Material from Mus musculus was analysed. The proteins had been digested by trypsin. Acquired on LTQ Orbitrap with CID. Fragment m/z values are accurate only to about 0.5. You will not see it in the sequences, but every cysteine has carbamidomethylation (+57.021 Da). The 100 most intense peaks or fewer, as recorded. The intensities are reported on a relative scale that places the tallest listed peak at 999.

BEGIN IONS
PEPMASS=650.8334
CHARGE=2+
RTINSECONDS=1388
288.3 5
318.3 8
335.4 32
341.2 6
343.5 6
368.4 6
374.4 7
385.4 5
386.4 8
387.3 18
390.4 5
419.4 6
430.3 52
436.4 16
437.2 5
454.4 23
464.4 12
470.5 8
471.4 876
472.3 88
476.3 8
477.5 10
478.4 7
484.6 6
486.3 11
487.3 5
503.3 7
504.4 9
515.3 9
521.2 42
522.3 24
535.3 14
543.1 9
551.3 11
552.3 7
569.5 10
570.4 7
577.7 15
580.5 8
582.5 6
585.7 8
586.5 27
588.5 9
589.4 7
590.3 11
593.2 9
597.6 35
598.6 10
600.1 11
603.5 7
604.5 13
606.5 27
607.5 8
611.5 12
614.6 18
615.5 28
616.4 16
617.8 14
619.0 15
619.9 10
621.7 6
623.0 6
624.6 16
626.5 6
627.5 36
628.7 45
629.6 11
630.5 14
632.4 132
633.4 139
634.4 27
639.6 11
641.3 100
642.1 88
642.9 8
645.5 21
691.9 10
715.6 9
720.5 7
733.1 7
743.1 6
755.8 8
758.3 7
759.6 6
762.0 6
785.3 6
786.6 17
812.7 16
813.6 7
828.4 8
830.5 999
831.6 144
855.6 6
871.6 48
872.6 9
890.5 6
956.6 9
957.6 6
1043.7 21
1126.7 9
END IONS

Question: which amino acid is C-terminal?
Arginine, written R.

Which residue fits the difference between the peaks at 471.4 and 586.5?
The gap comes to 115.1. The residue that fits is aspartate (D), residue mass 115.0.

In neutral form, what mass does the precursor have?
In daltons, 1299.652, from (m/z − 1.00728) × 2.

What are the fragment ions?
471.4,y4
586.5,y5
871.6,y8
1043.7,y10
430.3,b4
830.5,b8
454.4,y4-NH3
627.5,b6-NH3
472.3,y4 iso1
831.6,b8 iso1
872.6,y8 iso1

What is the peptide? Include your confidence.
TRGDLTADPAQR
Match probability: 99%

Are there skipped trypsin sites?
1 altogether: after R2.

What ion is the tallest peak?
m/z 830.5 is b8: the first 8 residues (TRGDLTAD), charge 1+.

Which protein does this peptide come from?
Guided entry of tail-anchored proteins factor CAMLG (Camlg, P49070), residues 133 to 144.

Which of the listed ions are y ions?
y4, y5, y8 and y10.